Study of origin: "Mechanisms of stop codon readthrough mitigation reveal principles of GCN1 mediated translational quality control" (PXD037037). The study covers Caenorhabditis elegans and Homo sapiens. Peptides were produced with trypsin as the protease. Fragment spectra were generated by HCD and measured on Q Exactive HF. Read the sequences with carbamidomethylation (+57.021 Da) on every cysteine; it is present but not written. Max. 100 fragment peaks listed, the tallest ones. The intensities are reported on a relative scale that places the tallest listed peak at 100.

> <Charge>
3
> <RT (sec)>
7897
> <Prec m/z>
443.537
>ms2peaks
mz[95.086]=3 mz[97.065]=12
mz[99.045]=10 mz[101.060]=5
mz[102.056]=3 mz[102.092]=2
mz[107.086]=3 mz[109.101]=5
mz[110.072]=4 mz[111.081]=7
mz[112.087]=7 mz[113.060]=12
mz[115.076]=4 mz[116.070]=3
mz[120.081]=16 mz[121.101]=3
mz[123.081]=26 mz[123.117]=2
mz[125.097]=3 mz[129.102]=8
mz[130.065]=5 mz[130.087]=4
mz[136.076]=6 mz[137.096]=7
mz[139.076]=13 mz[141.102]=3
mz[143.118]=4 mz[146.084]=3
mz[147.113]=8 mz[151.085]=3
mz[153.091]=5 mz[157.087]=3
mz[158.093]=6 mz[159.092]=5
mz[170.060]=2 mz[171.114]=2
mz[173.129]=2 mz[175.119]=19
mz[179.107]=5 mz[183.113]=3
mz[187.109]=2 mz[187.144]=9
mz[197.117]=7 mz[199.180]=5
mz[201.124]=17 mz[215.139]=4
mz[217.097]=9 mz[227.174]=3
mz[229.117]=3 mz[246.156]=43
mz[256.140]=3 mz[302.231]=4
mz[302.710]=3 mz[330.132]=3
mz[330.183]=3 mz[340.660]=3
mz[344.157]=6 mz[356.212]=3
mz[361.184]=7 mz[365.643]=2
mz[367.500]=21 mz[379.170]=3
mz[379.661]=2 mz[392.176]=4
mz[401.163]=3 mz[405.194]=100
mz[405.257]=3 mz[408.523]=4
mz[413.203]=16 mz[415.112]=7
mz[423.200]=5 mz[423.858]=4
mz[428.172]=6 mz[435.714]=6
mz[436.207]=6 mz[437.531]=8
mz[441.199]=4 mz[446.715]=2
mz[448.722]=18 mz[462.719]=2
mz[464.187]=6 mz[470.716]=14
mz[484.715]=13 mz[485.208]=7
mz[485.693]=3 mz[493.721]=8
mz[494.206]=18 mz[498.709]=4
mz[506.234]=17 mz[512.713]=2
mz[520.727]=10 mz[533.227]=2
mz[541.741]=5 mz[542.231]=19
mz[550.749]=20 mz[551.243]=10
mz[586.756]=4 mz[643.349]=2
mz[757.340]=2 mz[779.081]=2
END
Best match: DLLWAAPYDAR, carrying a calcium ion in place of two protons (+37.947 Da) at an undetermined site (prob. 0.90)
Protein match: Cytochrome oxidase c subunit VIb (cox-6b, Q9BL34)
Annotation:
ion	m/z
y1 +R	175.12
y2 +A	246.16
y5++ +PYD(ca)	330.13
y6++ +A	365.64
y7++ +A	401.16
y8++ +W	494.21
y9++ +L	550.75
y9+++	367.50
y10+++ +L	405.19
b2 +DL	229.12
y1-NH3	158.09
y8-NH3++	485.69
y9-H2O++	541.74
y9-NH3++	542.23
a2	201.12
precursor-H2O+++	437.53
imm(R-NH3)	112.09
imm(Y)	136.08
imm(W)	159.09